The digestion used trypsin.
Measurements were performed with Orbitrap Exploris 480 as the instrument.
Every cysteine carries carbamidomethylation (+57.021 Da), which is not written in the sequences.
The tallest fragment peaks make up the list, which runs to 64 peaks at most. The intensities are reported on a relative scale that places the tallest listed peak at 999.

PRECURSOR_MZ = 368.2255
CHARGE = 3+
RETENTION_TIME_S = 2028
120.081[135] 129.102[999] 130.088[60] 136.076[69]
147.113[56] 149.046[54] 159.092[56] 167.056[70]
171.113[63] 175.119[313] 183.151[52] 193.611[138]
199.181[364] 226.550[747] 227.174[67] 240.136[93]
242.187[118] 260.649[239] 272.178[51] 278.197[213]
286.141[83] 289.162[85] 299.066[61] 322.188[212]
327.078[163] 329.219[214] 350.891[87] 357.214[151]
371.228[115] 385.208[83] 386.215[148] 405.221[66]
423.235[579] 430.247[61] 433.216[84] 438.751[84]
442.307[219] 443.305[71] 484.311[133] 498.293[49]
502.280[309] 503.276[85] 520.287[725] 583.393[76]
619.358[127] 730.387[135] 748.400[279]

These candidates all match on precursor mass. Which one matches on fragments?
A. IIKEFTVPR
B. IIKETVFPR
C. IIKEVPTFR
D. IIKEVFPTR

C, i.e. IIKEVPTFR.

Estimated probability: 99%
Labelled peaks:
| m/z | ion |
|---|---|
| 175.12 | y1 +R |
| 322.19 | y2 +F |
| 423.24 | y3 +T |
| 520.29 | y4 +P |
| 260.65 | y4++ |
| 619.36 | y5 +V |
| 748.40 | y6 +E |
| 438.75 | y7++ +K |
| 227.17 | b2 +II |
| 484.31 | b4 +KE |
| 405.22 | y3-H2O |
| 502.28 | y4-H2O |
| 730.39 | y6-H2O |
| 199.18 | a2 |
| 242.19 | int IK |
| 357.21 | int KEV |
| 371.23 | int IKE |
| 120.08 | immonium F |